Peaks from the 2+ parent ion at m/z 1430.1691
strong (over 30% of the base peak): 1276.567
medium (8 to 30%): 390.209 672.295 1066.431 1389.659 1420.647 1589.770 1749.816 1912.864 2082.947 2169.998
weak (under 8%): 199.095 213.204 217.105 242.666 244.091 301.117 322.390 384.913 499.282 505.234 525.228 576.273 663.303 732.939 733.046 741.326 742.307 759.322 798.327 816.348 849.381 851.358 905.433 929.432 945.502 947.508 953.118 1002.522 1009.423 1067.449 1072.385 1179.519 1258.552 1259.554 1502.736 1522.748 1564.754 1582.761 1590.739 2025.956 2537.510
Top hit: QLGENFSGIYC[+57.0215]SLLPLGC[+57.0215]WSADSQR picked at isotope +1 (prob. 0.90)
Explained intensity: 85%
Measured neutral mass: 2858.324 Da (M+1 peak)
What each peak is:
| m/z | ion |
|---|---|
| 390.209 | y3 |
| 505.234 | y4 |
| 576.273 | y5 |
| 663.303 | y6 |
| 849.381 | y7 |
| 1009.423 | y8 |
| 1066.431 | y9 |
| 1179.519 | y10 |
| 1276.567 | y11 |
| 1389.659 | y12 |
| 1502.736 | y13 |
| 1589.770 | y14 |
| 1749.816 | y15 |
| 1912.864 | y16 |
| 2025.956 | y17 |
| 2082.947 | y18 |
| 2169.998 | y19 |
| 1582.761 | b14 |
| 1258.552 | y11-H2O |
| 1259.554 | y11-NH3 |
| 525.228 | b5-NH3 |
| 672.295 | b6-NH3 |
| 759.322 | b7-NH3 |
| 816.348 | b8-NH3 |
| 929.432 | b9-NH3 |
| 1564.754 | b14-H2O |
| 1420.647 | prec-H2O^2 |
| 244.091 | int EN |

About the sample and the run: Sample origin: Homo sapiens. Protease: trypsin. Spectra were acquired by HCD fragmentation.